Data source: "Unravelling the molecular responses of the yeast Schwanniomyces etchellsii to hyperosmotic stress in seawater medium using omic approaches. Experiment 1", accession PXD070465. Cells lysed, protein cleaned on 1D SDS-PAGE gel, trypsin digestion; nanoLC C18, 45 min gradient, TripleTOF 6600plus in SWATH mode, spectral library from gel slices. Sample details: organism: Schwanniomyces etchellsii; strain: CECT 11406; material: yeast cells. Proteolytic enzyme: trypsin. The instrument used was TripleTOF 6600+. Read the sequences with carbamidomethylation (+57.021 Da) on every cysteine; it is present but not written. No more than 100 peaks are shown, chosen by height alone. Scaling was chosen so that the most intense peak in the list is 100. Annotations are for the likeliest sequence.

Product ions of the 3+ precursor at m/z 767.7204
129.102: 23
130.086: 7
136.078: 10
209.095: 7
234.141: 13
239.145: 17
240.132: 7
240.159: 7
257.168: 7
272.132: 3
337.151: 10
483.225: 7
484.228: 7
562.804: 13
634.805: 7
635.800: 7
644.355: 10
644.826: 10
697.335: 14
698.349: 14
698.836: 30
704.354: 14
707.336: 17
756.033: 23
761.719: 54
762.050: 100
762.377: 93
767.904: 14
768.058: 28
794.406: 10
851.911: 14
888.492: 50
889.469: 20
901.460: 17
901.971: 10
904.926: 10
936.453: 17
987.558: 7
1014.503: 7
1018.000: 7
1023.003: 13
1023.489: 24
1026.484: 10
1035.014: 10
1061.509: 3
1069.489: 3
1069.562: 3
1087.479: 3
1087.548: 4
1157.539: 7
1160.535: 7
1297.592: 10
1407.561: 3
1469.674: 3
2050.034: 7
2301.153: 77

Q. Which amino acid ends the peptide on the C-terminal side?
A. That is lysine (K).

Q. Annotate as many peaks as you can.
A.
- y1-H2O, 129.102
- y1-NH3, 130.086
- immonium Y, 136.078
- y2, 234.141
- b2-H2O, 239.145
- b2-NH3, 240.132
- b4-NH3, 483.225
- y10++, 562.804
- b12-H2O++, 698.349
- b12-NH3++, 698.836
- y6, 704.354
- b12++, 707.336
- p-H2O+++, 761.719
- p-NH3+++, 762.050
- y14++, 794.406
- y15++, 851.911
- y8, 888.492
- y16++, 901.460
- b16-NH3++, 904.926
- y9, 987.558
- b9, 1014.503
- y18++, 1023.003
- b19-NH3++, 1069.489
- b10-NH3, 1160.535
- b11-NH3, 1297.592
- b18-H2O, 2050.034

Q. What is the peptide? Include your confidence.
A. QKDQVDGKDYHVLANNLESK (0.99)